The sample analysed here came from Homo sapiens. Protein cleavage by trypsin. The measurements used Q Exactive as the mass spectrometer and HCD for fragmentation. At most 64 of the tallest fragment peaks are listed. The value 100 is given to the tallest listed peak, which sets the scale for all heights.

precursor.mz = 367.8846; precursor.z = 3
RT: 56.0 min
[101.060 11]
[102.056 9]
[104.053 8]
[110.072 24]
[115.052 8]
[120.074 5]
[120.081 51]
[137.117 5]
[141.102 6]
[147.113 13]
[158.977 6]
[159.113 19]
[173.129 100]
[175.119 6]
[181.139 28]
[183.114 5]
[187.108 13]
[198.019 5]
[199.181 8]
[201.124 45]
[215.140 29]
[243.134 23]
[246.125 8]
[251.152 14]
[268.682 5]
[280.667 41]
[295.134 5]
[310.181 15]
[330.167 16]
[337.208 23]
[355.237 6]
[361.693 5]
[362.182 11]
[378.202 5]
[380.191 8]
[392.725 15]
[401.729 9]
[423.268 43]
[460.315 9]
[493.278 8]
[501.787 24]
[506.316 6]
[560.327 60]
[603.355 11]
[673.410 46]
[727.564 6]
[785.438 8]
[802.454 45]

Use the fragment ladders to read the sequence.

For the precursor at m/z 367.8846 in charge state 3+, the neutral mass is 1100.632 Da.

Here is the y series, read from the C-terminus and starting from water plus a proton (19.018):
y1 181.139: +162.121 = R(+6.02)
y2 310.181: +129.042 = E
y3 423.268: +113.087 = L/I
y4 560.327: +137.059 = H
y5 673.410: +113.083 = L/I
y6 802.454: +129.044 = E
Subtracting the last y ion from MH+: 299.19 = an unread stretch

Partial sequence: [gap 299.19]ELHLER(+6). L is written for L/I.

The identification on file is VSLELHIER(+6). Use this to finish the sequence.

299.19 = VSL (calculated 299.185)
Total: 1100.629 Da calculated, 1100.632 Da from the precursor.

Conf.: firm
What each peak is: 181.139 -> y1; 310.181 -> y2; 423.268 -> y3; 560.327 -> y4; 280.667 -> y4++; 673.410 -> y5; 337.208 -> y5++; 802.454 -> y6; 401.729 -> y6++; 501.787 -> y8++; 187.108 -> b2; 392.725 -> y6-H2O++; 493.278 -> y8-NH3++; 159.113 -> a2; 173.129 -> internal SL-CO; 183.114 -> internal SL-H2O; 201.124 -> internal SL; 215.140 -> internal LE-CO; 243.134 -> internal LE; 251.152 -> internal LH; 330.167 -> internal SLE; 362.182 -> internal ELH-H2O; 380.191 -> internal ELH; 102.056 -> Imm-E; 110.072 -> Imm-H